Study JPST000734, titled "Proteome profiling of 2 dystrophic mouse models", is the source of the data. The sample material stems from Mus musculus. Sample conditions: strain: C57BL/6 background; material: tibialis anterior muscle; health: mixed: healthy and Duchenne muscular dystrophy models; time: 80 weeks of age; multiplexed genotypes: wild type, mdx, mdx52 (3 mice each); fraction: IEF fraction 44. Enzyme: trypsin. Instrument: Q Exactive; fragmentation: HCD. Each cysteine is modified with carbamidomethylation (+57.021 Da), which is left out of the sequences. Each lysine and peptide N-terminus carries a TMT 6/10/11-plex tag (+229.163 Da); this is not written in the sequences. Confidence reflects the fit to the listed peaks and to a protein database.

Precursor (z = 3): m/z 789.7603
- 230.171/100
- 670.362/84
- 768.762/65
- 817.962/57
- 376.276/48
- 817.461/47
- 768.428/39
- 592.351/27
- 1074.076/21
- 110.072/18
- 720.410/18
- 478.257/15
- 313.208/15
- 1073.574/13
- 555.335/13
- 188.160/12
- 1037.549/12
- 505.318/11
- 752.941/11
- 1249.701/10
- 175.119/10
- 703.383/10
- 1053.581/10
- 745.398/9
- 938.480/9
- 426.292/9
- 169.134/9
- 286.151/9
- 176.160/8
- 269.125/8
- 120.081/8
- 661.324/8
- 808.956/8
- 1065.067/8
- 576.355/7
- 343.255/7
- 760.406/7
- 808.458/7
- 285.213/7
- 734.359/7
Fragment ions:
m/z 120.081: immonium F
m/z 230.171: cleaved tag
m/z 376.276: y1
m/z 426.292: b2-CH4SO
m/z 505.318: y2
m/z 555.335: b3-CH4SO
m/z 592.351: y3
m/z 670.362: b4-CH4SO
m/z 703.383: y4-NH3
m/z 720.410: y4
m/z 734.359: b4
m/z 752.941: y11++
m/z 768.428: parent-CH4SO+++
m/z 768.762: parent-CH4SO+++ isotope
m/z 808.458: y12-H2O++
m/z 808.956: y12-H2O++ isotope
m/z 817.461: y12++
m/z 817.962: y12++ isotope
m/z 1053.581: y7
m/z 1249.701: y9
Putative peptide: M[Oxidation]LEDERVPVSFVQSEK (very high)
Modifications: oxidation on M1
Chemical formula: C98[13C]8H173N23[15N]2O33S
Calculated monoisotopic mass: 2366.2557 Da
Bond coverage: 8 of 15
Source protein: Leiomodin-3 (Lmod3, E9QA62)
Species: Mus musculus
Neutral mass: 2366.259 Da